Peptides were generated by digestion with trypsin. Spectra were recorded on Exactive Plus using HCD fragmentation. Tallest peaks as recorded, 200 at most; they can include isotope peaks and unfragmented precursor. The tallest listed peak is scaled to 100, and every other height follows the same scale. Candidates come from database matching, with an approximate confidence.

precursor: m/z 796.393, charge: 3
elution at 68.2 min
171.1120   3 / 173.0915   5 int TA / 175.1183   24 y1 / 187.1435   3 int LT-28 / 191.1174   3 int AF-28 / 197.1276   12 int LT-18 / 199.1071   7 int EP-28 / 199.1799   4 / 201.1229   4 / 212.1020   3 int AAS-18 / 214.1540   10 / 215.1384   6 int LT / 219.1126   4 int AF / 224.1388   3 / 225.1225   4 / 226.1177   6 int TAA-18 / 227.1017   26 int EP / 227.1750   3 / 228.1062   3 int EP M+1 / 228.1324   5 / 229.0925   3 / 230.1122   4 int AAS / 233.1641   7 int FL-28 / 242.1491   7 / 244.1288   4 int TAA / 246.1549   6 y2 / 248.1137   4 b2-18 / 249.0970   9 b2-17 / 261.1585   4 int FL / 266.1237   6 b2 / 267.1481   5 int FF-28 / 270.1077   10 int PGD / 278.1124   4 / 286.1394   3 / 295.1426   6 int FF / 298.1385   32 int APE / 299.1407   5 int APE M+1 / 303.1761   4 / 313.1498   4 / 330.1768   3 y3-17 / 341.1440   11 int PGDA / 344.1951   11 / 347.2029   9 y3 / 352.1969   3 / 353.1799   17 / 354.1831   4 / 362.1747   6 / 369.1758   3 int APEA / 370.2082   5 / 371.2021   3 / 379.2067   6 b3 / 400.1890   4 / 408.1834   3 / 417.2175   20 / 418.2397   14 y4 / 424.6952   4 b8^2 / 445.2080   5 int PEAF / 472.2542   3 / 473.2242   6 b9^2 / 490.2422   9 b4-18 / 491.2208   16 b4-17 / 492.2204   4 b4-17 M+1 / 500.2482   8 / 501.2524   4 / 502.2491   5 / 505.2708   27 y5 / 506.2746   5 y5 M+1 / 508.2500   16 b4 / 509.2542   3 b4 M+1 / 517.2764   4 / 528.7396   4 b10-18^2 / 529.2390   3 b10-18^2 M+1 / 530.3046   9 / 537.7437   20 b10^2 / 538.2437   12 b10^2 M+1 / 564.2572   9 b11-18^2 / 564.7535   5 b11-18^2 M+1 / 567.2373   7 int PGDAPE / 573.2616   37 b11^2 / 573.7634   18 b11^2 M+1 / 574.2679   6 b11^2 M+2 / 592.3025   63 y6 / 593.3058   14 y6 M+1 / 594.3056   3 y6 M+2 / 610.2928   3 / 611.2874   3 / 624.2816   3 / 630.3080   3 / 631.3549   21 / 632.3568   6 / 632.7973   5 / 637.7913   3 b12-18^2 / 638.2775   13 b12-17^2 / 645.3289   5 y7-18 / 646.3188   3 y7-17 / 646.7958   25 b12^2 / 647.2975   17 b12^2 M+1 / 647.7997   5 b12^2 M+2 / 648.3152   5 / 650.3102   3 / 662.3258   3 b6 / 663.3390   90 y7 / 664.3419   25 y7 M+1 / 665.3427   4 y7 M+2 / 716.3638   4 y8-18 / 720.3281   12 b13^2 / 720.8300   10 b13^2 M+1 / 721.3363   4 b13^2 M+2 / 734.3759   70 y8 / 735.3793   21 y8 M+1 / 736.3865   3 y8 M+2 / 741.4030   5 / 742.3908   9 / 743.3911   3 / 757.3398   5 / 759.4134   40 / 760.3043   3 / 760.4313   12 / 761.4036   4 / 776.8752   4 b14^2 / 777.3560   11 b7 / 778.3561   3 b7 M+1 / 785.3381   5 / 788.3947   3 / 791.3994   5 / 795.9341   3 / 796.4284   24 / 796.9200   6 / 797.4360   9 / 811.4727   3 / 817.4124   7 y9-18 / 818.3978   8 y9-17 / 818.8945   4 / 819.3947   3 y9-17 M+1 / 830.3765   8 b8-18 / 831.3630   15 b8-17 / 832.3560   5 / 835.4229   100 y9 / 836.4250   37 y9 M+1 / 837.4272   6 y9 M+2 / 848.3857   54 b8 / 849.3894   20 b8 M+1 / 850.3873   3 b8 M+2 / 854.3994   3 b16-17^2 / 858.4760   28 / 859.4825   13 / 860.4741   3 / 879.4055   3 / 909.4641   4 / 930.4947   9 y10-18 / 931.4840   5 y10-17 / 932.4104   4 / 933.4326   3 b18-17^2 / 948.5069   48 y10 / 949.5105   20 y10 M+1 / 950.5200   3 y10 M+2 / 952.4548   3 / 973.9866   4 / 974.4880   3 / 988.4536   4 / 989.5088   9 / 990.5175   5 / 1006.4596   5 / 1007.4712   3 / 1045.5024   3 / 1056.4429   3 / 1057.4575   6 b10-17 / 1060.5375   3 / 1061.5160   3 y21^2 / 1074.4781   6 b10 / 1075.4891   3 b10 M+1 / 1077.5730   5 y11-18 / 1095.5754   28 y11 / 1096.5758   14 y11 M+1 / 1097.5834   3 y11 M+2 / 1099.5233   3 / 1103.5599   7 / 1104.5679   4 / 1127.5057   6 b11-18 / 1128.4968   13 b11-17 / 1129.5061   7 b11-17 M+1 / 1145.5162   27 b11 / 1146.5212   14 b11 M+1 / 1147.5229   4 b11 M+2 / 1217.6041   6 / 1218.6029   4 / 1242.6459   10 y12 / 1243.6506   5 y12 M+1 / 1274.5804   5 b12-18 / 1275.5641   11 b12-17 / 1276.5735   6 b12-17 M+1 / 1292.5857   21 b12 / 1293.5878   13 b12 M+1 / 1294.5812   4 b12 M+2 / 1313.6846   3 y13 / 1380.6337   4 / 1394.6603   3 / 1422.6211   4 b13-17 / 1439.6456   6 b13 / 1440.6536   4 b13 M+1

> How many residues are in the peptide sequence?
The peptide is 23 residues long.

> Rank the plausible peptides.
QHLEPGDAPEAFFLTAASSATAR - 0.99